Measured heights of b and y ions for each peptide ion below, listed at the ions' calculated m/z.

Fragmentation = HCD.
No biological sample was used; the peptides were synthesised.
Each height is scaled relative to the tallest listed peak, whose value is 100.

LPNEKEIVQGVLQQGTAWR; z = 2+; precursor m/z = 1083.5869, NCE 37
  175.119/29 [y1]
  211.144/15 [b2]
  325.187/16 [b3]
  432.235/8 [y3]
  454.230/16 [b4]
  582.325/15 [b5]
  590.305/15 [y5]
  711.367/48 [b6]
  718.363/14 [y6]
  824.451/9 [b7]
  846.422/17 [y7]
  923.520/9 [b8]
  959.506/40 [y8]
  1058.574/11 [y9]
  1115.596/94 [y10]
  1243.654/79 [y11]
  1342.723/100 [y12]
  1455.807/65 [y13]
  1584.849/55 [y14]
  1712.944/19 [y15]
  1841.987/8 [y16]
  1956.030/7 [y17]

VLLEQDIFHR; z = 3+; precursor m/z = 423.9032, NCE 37
  175.119/100 [y1]
  213.160/15 [b2]
  312.178/21 [y2]
  459.246/40 [y3]
  572.330/46 [y4]
  687.357/27 [y5]
  815.416/25 [y6]
  944.458/24 [y7]

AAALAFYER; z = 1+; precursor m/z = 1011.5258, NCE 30
  143.081/7 [b2]
  175.119/100 [y1]
  214.119/37 [b3]
  327.203/45 [b4]
  398.240/56 [b5]
  467.225/8 [y3]
  545.308/29 [b6]
  614.293/10 [y4]
  685.330/10 [y5]